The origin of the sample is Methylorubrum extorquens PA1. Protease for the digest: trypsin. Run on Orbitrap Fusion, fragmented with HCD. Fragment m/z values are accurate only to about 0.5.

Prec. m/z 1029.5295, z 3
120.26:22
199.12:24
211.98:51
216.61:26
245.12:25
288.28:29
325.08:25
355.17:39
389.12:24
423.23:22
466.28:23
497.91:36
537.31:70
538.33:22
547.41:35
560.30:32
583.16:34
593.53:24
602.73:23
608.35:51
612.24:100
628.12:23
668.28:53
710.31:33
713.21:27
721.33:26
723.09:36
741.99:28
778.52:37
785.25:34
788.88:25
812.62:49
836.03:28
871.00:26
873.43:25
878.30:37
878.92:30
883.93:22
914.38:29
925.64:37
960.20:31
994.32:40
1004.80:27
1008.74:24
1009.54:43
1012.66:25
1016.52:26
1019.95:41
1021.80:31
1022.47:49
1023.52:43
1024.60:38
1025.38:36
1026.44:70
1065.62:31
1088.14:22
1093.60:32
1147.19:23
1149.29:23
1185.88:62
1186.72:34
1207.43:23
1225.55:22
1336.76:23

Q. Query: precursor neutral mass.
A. Using (m/z − 1.00728) × 3, the mass is 3085.567 Da.

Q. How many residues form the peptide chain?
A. It contains 30 residues.

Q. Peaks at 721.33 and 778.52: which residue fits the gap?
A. Observed difference: 57.19. Matching residue: glycine (G). Residue mass: 57.02.

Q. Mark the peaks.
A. 466.28 y4 | 608.35 y6 | 721.33 y7 | 778.52 y8 | 1185.88 y12 | 593.53 y12^2+ | 211.98 b4^2+ | 497.91 b10^2+ | 1093.60 b11 | 547.41 b11^2+ | 612.24 b12^2+ | 741.99 b14^2+ | 878.30 b17^2+ | 245.12 y2-17 | 537.31 y5 or b5 | 120.26 immonium F | 1186.72 y12 13C

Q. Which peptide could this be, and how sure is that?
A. RPPADDASLAVELFGQSFPNPVGLAAGFDK
Est. probability: 99%